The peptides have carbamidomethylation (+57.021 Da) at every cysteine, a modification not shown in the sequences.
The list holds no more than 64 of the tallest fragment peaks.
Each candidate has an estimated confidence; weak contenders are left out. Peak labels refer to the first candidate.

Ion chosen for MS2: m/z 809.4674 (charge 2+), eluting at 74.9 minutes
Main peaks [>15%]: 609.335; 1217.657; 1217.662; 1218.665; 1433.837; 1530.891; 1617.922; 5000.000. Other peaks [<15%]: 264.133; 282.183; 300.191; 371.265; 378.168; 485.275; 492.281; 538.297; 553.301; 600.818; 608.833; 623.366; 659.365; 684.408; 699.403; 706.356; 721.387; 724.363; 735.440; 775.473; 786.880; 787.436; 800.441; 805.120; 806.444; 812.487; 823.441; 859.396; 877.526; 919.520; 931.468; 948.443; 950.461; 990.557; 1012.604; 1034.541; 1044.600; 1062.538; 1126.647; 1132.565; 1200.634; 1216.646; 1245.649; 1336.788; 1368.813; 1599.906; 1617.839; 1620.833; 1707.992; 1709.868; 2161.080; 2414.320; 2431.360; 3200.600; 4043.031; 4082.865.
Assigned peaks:
* 264.133 = b(3)-H2O
* 492.281 = b(5)
* 553.301 = internal-PNVIE
* 699.403 = y(6)
* 806.444 = b(8)
* 812.487 = y(7)
* 919.520 = b(9)
* 1012.604 = y(9)
* 1126.647 = y(10)
* 1336.788 = y(12)
* 1433.837 = y(13)
* 1530.891 = y(14)
* 1617.922 = parent
Likeliest peptide: SPPPINSILPNVIEK (99%)
Mods: none
Explained intensity: 43%
Backbone bonds with an ion: 7 of 14
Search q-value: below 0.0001
Source protein: Carboxypeptidase (EDS130_LOCUS32731, A0A815GJN7)
Order not shown by the fragments: P4-I5, S7-I8, P10-K15

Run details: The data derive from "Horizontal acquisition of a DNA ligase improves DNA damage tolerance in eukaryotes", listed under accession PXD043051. The biological material was derived from Adineta vaga. The sample: material: whole animal soluble protein extract. The protease used was trypsin. Mass spectrometer used: timsTOF Pro.